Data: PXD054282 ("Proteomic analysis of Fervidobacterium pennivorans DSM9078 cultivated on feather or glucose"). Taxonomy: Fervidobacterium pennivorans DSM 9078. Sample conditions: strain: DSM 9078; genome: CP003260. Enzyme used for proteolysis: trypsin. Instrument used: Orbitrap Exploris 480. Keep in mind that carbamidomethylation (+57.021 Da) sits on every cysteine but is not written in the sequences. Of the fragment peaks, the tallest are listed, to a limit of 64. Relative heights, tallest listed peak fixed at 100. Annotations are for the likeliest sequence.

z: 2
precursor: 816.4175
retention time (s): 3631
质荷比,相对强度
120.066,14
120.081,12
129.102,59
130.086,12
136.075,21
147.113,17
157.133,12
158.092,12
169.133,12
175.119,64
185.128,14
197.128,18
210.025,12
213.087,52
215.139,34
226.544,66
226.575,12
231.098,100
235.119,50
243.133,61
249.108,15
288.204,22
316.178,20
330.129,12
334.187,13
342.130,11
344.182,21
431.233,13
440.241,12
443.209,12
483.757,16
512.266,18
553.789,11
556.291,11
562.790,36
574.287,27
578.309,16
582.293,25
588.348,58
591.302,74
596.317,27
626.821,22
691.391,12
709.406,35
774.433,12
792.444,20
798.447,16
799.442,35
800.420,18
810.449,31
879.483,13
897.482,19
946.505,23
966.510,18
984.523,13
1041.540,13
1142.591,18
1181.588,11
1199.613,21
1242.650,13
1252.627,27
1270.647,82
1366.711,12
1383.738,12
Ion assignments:
| m/z | ion |
|---|---|
| 120.066 | y1 |
| 136.075 | imm. Y |
| 157.133 | internal AL-CO |
| 169.133 | internal PV-CO |
| 185.128 | internal AL |
| 197.128 | internal PV |
| 215.139 | internal LT |
| 231.098 | y2-H2O |
| 235.119 | b2 |
| 243.133 | internal LE |
| 249.108 | y2 |
| 316.178 | b3-H2O |
| 334.187 | b3 |
| 344.182 | y3-H2O |
| 440.241 | b8-H2O++ |
| 483.757 | b9-H2O++ |
| 512.266 | b10-H2O++ |
| 562.790 | b11-H2O++ |
| 578.309 | b5-H2O |
| 591.302 | y6 |
| 596.317 | b5 |
| 626.821 | b13-H2O++ |
| 691.391 | b6-H2O |
| 709.406 | b6 |
| 792.444 | b7-H2O |
| 810.449 | b7 |
| 879.483 | b8-H2O |
| 897.482 | b8 |
| 966.510 | b9-H2O |
| 984.523 | b9 |
| 1041.540 | b10 |
| 1142.591 | b11 |
| 1181.588 | b12-H2O |
| 1199.613 | b12 |
| 1242.650 | a13 |
| 1252.627 | b13-H2O |
| 1270.647 | b13 |
| 1383.738 | b14 |
Rank 1: HPVYVLTSSGTGALET [0.99]
Molecular formula: C72H114N18O25
Share of listed intensity explained: 61%
Bond coverage: 13 of 15
From protein: Serine-pyruvate aminotransferase/archaeal aspartate aminotransferase (Ferpe_0342, H9UAE0)
Protein positions: 54-69
Termini: one end was not made by the enzyme